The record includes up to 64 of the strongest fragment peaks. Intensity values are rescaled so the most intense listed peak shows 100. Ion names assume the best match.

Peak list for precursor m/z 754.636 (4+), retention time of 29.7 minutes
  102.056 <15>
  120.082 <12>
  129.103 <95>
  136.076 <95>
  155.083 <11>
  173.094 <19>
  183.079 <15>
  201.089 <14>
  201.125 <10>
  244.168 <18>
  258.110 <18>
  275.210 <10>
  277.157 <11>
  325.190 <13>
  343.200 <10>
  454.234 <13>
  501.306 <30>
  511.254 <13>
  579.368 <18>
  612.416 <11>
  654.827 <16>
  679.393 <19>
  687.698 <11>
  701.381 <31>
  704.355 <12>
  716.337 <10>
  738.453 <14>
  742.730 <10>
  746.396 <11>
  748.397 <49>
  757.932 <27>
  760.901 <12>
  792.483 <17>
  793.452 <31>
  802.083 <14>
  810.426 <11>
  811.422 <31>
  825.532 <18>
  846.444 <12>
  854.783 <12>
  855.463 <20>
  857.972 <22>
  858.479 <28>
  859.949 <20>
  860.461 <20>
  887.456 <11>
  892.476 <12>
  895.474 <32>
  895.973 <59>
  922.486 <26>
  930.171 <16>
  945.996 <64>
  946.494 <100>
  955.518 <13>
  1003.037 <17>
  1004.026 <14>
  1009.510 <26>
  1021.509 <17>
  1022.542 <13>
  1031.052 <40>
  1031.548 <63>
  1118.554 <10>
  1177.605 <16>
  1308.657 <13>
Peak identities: y2 275.210; y4 501.306; y7 825.532; y12++ 701.381; y13++ 757.932; y14++ 793.452; y15++ 857.972; y16++ 922.486; y17++ 1004.026; y20+++ 811.422; b7 846.444; b8 1009.510; y1-H2O 129.103; internal DKV 343.200; imm. E 102.056; imm. F 120.082; imm. Y 136.076; y15++ 13C 858.479
Putative peptide: LQDKVFDYYEEALNQGYNPVKPEKK (probable)
Mods: none; Elemental formula: C138H207N33O43; Calculated monoisotopic mass: 3014.5026 Da; Cleavages seen: 11 of 24; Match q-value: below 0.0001; Taxon: Acididesulfobacillus acetoxydans; Observed mass: 3014.515 Da; Order taken from the database: L1-V5, F6-D7, N14-N18, P19-K21, P22-E23

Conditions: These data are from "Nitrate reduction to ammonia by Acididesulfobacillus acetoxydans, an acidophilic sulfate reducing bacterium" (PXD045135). This one is from Acididesulfobacillus acetoxydans. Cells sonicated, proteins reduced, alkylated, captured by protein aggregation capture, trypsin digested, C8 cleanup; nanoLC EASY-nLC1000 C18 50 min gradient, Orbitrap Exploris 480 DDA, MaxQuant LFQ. Recorded for this sample: strain: DSM 29876; material: cells; medium: anoxic basal medium with glycerol and yeast extract; time: mid-exponential phase; treatment: nitrate as electron acceptor (20 mM nitrate). Cleaved with trypsin. How were the spectra acquired? On Orbitrap Exploris 480, using HCD.